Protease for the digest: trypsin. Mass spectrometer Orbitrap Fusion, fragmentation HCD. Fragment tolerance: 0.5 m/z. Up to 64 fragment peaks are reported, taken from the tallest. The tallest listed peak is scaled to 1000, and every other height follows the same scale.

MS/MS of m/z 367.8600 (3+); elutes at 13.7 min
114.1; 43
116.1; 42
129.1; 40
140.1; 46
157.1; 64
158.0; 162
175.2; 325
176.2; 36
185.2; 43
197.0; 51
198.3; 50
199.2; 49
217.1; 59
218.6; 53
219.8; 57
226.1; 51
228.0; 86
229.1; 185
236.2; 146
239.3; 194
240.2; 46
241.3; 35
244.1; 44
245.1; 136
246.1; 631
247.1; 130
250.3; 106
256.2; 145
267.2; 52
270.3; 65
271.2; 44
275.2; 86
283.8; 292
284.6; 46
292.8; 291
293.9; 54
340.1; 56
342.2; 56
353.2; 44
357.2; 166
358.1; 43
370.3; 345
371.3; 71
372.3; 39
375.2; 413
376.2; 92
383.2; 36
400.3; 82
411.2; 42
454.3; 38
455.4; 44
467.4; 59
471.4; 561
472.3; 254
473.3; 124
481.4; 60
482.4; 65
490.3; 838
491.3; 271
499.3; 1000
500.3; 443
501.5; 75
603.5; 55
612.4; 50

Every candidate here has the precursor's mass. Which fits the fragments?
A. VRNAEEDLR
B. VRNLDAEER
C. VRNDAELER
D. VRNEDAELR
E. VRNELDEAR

E.

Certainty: 99%
Peak assignments:
175.2	y1 +R
246.1	y2 +A
375.2	y3 +E
490.3	y4 +D
256.2	b2 +VR
370.3	b3 +N
499.3	b4 +E
250.3	b4++
612.4	b5 +L
229.1	y2-NH3
239.3	b2-NH3
353.2	b3-NH3
371.3	b3 M+1
376.2	y3 M+1
491.3	y4 M+1
500.3	b4 M+1